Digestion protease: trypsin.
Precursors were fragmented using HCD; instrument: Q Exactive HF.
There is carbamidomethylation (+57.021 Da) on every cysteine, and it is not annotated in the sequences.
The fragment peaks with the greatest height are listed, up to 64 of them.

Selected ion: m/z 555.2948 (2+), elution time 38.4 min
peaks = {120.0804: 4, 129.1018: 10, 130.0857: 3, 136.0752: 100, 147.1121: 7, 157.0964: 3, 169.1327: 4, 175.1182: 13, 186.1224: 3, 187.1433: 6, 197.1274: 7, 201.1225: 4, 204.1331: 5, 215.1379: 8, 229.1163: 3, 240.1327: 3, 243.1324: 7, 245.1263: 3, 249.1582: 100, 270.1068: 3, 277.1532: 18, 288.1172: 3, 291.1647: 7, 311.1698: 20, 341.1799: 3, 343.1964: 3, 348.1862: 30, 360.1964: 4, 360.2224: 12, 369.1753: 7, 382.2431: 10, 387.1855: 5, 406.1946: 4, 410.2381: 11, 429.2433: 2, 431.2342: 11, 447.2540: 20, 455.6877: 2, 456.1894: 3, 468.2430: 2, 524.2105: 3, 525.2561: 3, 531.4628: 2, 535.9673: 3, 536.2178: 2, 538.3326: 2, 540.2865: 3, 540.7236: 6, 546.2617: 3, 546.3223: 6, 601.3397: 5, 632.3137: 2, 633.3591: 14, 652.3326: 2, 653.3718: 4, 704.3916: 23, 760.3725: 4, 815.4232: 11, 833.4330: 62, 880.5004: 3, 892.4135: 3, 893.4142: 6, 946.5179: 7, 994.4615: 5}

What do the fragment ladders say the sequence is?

The precursor, m/z 555.2948 with charge state 2+, has neutral mass 1108.575 Da.

y series read C-terminus first; origin at water plus a proton (19.018):
y1 147.1121: +128.0943 = K
y2 204.1331: +57.0210 = G
y3 291.1647: +87.0316 = S
y4 348.1862: +57.0215 = G
y5 447.2540: +99.0678 = V
y6 546.3223: +99.0683 = V
y7 633.3591: +87.0368 = S
y8 704.3916: +71.0325 = A
y9 833.4330: +129.0414 = E
y10 946.5179: +113.0849 = L/I
The whole peptide (MH+) lies 163.06 above the last y ion, matching Y

Beginning at a proton (1.007), read the b ions from the N-terminus:
b2 277.1532: +276.1459 = perhaps L/I + Y (order unknown)
b3 406.1946: +129.0414 = E

The peptide assignment is YIEASVVGSGK, for which the calculated mass is 1108.576 Da. The steps do not tell L from I, so the letters chosen there are not shown by the ladders.

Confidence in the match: 0.99
Assignments:
129.1018 y1-H2O
130.0857 y1-NH3
136.0752 immonium Y
147.1121 y1
157.0964 internal-VG
186.1224 y2-H2O
204.1331 y2
215.1379 internal-IE-CO
243.1324 internal-IE
249.1582 a2
270.1068 internal-EAS-H2O
277.1532 b2
288.1172 internal-EAS
291.1647 y3
343.1964 internal-SVVG
348.1862 y4
387.1855 internal-EASV
406.1946 b3
429.2433 y5-H2O
447.2540 y5
546.3223 y6
633.3591 y7
704.3916 y8
815.4232 y9-H2O
833.4330 y9
946.5179 y10